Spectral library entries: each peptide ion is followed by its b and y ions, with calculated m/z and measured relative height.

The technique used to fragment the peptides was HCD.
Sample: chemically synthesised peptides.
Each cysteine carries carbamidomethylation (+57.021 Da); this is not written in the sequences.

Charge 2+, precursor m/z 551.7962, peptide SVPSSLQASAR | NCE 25
187.108:4.00 (b2)
404.225:1.00 (y4)
458.746:100.00 (y9++)
532.284:2.00 (y5)
732.400:2.00 (y7)
819.432:2.00 (y8)
916.485:7.00 (y9)

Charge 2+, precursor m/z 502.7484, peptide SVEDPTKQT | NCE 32
120.066:17.86 (y1)
187.108:98.19 (b2)
248.124:8.93 (y2)
287.663:12.50 (y5++)
316.150:8.93 (b3)
376.219:32.15 (y3)
574.320:100.00 (y5)
689.346:17.86 (y6)
757.373:8.93 (b7)
818.389:46.44 (y7)
885.431:12.50 (b8)

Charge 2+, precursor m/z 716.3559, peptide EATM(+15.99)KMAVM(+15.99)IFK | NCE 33
147.113:62.99 (y1)
201.087:27.00 (b2)
294.181:100.00 (y2)
302.135:41.99 (b3)
407.265:18.99 (y3)
449.170:4.00 (b4)
492.274:3.00 (y8++)
513.227:10.00 (b9++)
554.301:18.99 (y4)
565.792:11.00 (y9++)
616.316:27.00 (y10++)
651.835:11.00 (y11++)
653.369:13.00 (y5)
708.305:8.00 (b6)
724.406:34.01 (y6)
779.343:9.00 (b7)
855.447:34.01 (y7)
878.411:14.00 (b8)
983.542:15.00 (y8)
1025.446:10.00 (b9)
1130.577:7.00 (y9)
1138.531:5.00 (b10)
1231.625:3.00 (y10)

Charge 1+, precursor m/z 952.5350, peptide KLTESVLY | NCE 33
242.186:20.00 (b2)
295.165:8.00 (y2)
343.234:24.00 (b3)
472.277:29.00 (b4)
559.309:31.01 (b5)
658.377:100.00 (b6)
771.461:68.99 (b7)

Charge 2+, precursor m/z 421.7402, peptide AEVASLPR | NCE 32
175.119:7.00 (y1)
201.087:70.02 (b2)
272.172:17.00 (y2)
300.155:11.00 (b3)
385.256:7.00 (y3)
472.288:56.98 (y4)
543.325:100.00 (y5)
642.393:83.01 (y6)
771.436:3.00 (y7)

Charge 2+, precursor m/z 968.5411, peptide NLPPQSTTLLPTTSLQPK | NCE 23
244.166:2.00 (y2)
325.187:2.00 (b3)
854.978:100.00 (y16++)
871.488:7.00 (y8)
911.520:1.00 (y17++)
952.510:2.00 (b9)
984.572:3.00 (y9)
1065.594:3.00 (b10)

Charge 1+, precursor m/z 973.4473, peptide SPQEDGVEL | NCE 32
185.092:50.98 (b2)
313.151:50.00 (b3)
442.193:83.98 (b4)
557.220:100.00 (b5)
614.242:72.02 (b6)
713.310:58.98 (b7)
842.353:42.99 (b8)
886.415:18.01 (y8)

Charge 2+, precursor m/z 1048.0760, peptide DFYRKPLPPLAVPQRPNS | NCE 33
263.103:6.00 (b2)
317.146:6.00 (y3)
426.166:2.00 (b3)
473.247:1.00 (y4)
582.267:17.00 (b4)
588.330:4.00 (y11++)
649.866:3.00 (b11++)
698.358:13.00 (y6)
699.401:4.00 (b12++)
710.362:17.00 (b5)
757.446:2.00 (y14++)
797.426:3.00 (y7)
807.415:2.00 (b6)
835.497:3.00 (y15++)
868.464:2.00 (y8)
890.007:18.01 (b15++)
917.028:4.00 (y16++)
920.499:9.00 (b7)
938.533:4.00 (b16++)
981.548:6.00 (y9)
990.562:100.00 (y17++)
995.555:10.00 (b17++)
1017.552:11.00 (b8)
1078.600:3.00 (y10)
1175.653:20.00 (y11)
1298.726:3.00 (b11)
1385.790:20.00 (y13)
1397.794:7.00 (b12)
1513.885:3.00 (y14)

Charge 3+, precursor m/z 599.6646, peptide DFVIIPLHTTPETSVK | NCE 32
147.113:6.00 (y1)
246.181:2.00 (y2)
263.103:64.99 (b2)
333.213:2.00 (y3)
362.171:20.00 (b3)
434.261:4.00 (y4)
475.255:3.00 (b4)
500.259:32.01 (y9++)
556.801:5.00 (y10++)
605.327:100.00 (y11++)
660.356:12.00 (y6)
661.869:33.01 (y12++)
718.411:10.00 (y13++)
761.404:8.00 (y7)
767.946:13.00 (y14++)
862.452:18.01 (y8)
999.511:10.00 (y9)
1112.595:3.00 (y10)
1209.647:17.00 (y11)

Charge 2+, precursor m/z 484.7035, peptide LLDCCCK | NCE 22
227.175:23.00 (b2)
342.202:3.00 (b3)
371.619:2.00 (y5++)
428.162:8.00 (y6++)
467.174:3.00 (y3)
627.205:10.00 (y4)
742.232:100.00 (y5)
855.316:20.00 (y6)

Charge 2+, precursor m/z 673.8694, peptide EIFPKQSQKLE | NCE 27
243.134:58.98 (b2)
261.145:17.94 (y2)
389.239:10.25 (y3)
390.202:15.38 (b3)
479.272:58.98 (y8++)
543.801:10.25 (b9++)
552.806:79.49 (y9++)
600.343:41.02 (b10++)
604.330:7.69 (y5)
609.348:5.13 (y10++)
860.484:7.69 (y7)
957.536:100.00 (y8)
1086.594:12.82 (b9)
1104.605:23.07 (y9)

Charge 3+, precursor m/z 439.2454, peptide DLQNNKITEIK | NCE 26
147.113:33.86 (y1)
229.118:22.58 (b2)
260.197:30.64 (y2)
357.177:4.84 (b3)
389.239:6.45 (y3)
423.258:4.84 (y7++)
480.280:38.72 (y8++)
490.287:33.86 (y4)
544.309:100.00 (y9++)
600.851:6.45 (y10++)
603.371:19.36 (y5)
713.358:3.23 (b6)